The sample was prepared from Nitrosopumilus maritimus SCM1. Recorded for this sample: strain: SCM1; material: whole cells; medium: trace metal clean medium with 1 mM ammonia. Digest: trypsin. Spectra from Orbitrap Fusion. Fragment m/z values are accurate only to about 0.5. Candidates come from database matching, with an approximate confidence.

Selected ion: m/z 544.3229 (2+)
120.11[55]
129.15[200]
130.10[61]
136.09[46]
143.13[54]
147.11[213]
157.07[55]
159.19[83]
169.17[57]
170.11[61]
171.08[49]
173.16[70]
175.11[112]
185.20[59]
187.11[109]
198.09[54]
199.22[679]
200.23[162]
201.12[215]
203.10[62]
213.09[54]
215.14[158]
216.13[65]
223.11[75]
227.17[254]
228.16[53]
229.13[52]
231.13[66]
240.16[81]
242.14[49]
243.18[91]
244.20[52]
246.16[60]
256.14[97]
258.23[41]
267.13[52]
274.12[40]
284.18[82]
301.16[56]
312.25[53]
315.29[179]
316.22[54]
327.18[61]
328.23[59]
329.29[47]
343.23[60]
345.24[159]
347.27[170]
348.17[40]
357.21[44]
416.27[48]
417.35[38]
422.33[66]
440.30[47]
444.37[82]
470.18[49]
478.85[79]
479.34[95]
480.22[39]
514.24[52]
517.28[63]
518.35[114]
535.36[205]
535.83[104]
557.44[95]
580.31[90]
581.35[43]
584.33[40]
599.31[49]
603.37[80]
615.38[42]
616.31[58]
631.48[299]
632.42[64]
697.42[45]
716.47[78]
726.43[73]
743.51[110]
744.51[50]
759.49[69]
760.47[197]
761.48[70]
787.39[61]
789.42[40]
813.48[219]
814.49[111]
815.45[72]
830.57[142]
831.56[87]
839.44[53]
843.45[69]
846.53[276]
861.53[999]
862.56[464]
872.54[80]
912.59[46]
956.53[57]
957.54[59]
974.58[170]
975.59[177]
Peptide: ILTENGITVK, 99%
Formula: C48H86N12O16 | Monoisotopic mass: 1086.6285 Da | Error: +2.5 ppm | Explained intensity: 40% | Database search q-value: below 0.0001 | Protein's organism: Nitrosopumilus maritimus
Identified fragments: y1-18 = 129.15; y1 = 147.11; a2 = 199.22; b2 = 227.17; y2 = 246.16; y3 = 347.27; y5 = 517.28; precursor-18^2+ = 535.36; y6 = 631.48; y6 M+1 = 632.42; y7 = 760.47; y7 M+1 = 761.48; y8-18 = 843.45; y8 = 861.53; y8 M+1 = 862.56; y9-17 = 957.54; y9 = 974.58